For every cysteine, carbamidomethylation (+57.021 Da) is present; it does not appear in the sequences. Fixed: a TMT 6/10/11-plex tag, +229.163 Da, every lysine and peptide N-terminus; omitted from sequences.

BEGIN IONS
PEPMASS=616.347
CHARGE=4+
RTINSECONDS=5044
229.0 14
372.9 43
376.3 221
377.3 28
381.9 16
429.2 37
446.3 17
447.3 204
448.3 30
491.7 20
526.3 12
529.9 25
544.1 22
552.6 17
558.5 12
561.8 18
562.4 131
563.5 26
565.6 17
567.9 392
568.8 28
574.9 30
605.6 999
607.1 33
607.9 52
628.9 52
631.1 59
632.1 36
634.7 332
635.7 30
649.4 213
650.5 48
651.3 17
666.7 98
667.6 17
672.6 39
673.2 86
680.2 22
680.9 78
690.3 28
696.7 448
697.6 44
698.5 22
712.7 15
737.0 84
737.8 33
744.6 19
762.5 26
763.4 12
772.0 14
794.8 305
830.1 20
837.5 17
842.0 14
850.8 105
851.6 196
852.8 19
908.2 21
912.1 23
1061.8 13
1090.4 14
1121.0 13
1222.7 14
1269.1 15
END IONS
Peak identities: y1 (376.3), y2 (447.3), y4 (649.4), y5 (762.5), y15(3+) (634.7), b9(2+) (631.1), b11(2+) (737.0), b12(2+) (794.8), b13(2+) (850.8), y3 or b3 (562.4), y2 isotope (448.3), y4 isotope (650.5), y5 isotope (763.4)
Proposed peptide: FNAHEFATLVIDILSDAK (confidence 0.99)
Modified residues: only the fixed ones; Molecular formula: C108[13C]8H182N24[15N]2O32; Intensity explained: 35%; Bonds covered: 8 of 17; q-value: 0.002; From protein: ARF GTPase-activating protein GIT2 (GIT2, Q14161); Position in protein: 337-354; Protein's organism: Homo sapiens

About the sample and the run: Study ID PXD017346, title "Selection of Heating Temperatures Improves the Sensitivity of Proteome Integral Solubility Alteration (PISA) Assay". The sample was prepared from Homo sapiens. Sample details: material: cell line lysate. Proteins were digested with trypsin. The instrument in this experiment was Orbitrap Fusion; ions were fragmented by CID. Fragment tolerance: 0.5 m/z.